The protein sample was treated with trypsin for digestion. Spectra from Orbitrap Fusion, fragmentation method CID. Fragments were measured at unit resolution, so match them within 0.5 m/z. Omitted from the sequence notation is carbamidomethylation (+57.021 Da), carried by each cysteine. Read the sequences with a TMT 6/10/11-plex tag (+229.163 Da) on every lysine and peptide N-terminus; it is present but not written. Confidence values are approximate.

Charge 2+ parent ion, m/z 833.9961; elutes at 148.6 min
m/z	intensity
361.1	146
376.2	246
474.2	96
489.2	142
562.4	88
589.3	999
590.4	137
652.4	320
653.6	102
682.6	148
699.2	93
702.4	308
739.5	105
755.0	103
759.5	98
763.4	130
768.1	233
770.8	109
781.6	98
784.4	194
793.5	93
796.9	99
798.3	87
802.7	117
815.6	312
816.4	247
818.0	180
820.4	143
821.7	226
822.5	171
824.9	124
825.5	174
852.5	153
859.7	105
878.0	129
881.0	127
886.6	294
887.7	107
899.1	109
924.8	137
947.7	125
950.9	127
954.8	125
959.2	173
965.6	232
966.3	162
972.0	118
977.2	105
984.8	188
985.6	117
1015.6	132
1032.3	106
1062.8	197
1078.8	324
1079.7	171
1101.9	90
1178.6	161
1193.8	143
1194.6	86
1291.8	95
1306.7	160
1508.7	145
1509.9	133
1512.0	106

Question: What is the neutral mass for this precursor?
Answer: 1665.978 Da, found by subtracting 1.00728 from the m/z and multiplying the difference by 2.

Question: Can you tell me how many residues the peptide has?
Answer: Residue count: 10.

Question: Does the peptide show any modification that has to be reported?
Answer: None to report.

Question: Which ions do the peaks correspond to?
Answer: 361.1: b1, 376.2: y1, 474.2: b2, 489.2: y2, 589.3: b3, 590.4: b3 isotope, 652.4: y3, 653.6: y3 isotope, 702.4: b4, 781.6: y4, 815.6: b5, 824.9: prec-H2O++, 852.5: y5, 886.6: b6, 887.7: b6 isotope, 965.6: y6, 1015.6: b7, 1078.8: y7, 1079.7: y7 isotope, 1178.6: b8, 1193.8: y8, 1194.6: y8 isotope, 1291.8: b9, 1306.7: y9

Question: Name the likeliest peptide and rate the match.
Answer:
1. MLDILAEYLK (confident, 99%)

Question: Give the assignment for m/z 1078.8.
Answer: The identity of the m/z 1078.8 peak is y7: the last 7 residues (ILAEYLK), charge 1+.

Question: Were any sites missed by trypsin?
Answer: Missed sites: 0.

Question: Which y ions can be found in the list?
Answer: y1, y2, y3, y4, y5, y6, y7, y8 and y9.